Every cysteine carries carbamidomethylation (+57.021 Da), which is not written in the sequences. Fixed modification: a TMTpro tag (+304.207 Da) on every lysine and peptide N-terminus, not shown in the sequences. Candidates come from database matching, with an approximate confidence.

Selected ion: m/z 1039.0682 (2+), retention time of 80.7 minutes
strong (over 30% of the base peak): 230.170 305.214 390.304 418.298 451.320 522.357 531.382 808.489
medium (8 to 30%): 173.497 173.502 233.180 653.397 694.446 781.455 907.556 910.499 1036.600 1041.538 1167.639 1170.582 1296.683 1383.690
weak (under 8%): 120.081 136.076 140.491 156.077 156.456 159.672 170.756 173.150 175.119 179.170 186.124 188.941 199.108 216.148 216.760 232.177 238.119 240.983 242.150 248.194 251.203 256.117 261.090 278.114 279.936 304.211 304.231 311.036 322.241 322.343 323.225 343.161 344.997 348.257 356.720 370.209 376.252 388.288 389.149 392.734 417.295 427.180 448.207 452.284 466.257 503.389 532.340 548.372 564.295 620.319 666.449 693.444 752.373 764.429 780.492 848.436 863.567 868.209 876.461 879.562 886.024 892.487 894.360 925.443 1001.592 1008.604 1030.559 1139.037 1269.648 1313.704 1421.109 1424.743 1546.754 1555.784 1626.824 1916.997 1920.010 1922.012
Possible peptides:
#1 LLYNVEMEQMAK (0.99)
Modified residues: only the fixed ones; Molecular formula: C80[13C]14H155N17[15N]4O26S2; Share of listed intensity explained: 70%; Backbone bonds with an ion: 11 of 11; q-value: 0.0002; Protein: Brefeldin A-inhibited guanine nucleotide-exchange protein 2 (Arfgef2, Q7TSU1); Taxon: Rattus norvegicus
Assigned peaks:
mz,ion
136.076,immonium Y
261.090,internal EM
278.114,internal YN
305.214,cleaved tag
343.161,internal NVE
389.149,internal MEQ
390.304,a1
418.298,b1
451.320,y1
503.389,a2
522.357,y2
531.382,b2
653.397,y3
666.449,a3
694.446,b3
764.429,y4-NH3
780.492,a4
781.455,y4
808.489,b4
879.562,a5
892.487,y5-H2O
907.556,b5
910.499,y5
1008.604,a6
1030.559,precursor-NH3(2+)
1036.600,b6
1041.538,y6
1167.639,b7
1170.582,y7
1269.648,y8
1296.683,b8
1383.690,y9
1424.743,b9
1546.754,y10
1555.784,b10
1626.824,b11

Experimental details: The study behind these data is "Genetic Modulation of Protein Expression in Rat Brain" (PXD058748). Sampled organism(s): Rattus norvegicus. Sample details: material: whole brain. The proteins had been digested by trypsin. The fragmentation method was HCD, and the measurements were made on Orbitrap Fusion.